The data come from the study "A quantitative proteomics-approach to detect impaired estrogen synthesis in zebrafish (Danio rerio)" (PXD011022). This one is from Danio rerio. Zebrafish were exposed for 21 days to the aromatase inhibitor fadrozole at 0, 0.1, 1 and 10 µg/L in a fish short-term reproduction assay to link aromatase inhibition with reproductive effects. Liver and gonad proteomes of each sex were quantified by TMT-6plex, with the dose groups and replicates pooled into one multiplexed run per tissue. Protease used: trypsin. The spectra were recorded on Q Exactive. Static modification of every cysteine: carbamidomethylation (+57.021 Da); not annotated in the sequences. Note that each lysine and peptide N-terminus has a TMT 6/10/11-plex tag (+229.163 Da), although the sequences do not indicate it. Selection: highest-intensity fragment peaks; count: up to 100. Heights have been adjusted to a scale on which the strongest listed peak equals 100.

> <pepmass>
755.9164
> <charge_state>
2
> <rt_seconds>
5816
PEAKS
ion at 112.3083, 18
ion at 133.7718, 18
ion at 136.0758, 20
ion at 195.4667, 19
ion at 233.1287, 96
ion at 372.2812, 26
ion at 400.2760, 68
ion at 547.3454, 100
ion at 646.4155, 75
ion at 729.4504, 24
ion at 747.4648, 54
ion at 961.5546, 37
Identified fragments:
400.2760  b2
547.3454  b3
646.4155  b4
747.4648  b5
961.5546  b7
729.4504  b5-H2O
372.2812  a2
136.0758  Y immonium
Best match: GIFVTVDTPYLG (90%)
Theoretical neutral mass: 1509.8282 Da
Error: -6.6 ppm
Share of listed intensity explained: 73%
Bond coverage: 5 of 11
Organism: Danio rerio
Specificity: one end was not made by the enzyme
Order not fixed by the main ion series: G1-I2, V6-D7, T8-G12